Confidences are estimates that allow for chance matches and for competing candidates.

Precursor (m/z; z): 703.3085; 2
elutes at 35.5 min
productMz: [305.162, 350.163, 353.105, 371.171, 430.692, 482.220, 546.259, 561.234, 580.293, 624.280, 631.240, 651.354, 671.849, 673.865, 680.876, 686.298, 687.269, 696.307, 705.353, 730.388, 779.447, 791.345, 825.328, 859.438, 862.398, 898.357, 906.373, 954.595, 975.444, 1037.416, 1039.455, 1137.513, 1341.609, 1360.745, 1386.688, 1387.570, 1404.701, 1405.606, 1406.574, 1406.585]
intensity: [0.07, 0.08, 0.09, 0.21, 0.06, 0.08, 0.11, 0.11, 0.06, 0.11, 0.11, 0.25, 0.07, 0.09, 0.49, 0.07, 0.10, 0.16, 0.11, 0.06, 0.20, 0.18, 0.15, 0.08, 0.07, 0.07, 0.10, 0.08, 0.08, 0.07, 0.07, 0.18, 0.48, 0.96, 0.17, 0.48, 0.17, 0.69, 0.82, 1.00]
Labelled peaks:
mz,ion
825.328,y(7)
1137.513,y(10) +VNV
482.220,b(4)
696.307,b(6) +VD
906.373,y(8)-18
350.163,b(3)-18
1405.606,p
Suggested sequence: HMVNVDMMM(+15.99)GPK
How sure: tentative, 45%
Lower-ranked matches: HMVNVDMM(+15.99)MGPK (speculative, 25%); HMVNVDM(+15.99)MMGPK (speculative, 20%)
Positional isomers that this scan does not fully resolve.
Observed mass: 1404.602 Da

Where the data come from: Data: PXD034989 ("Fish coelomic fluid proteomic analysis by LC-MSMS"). Cleaved with trypsin. The mass spectrometer used for acquisition was timsTOF Pro.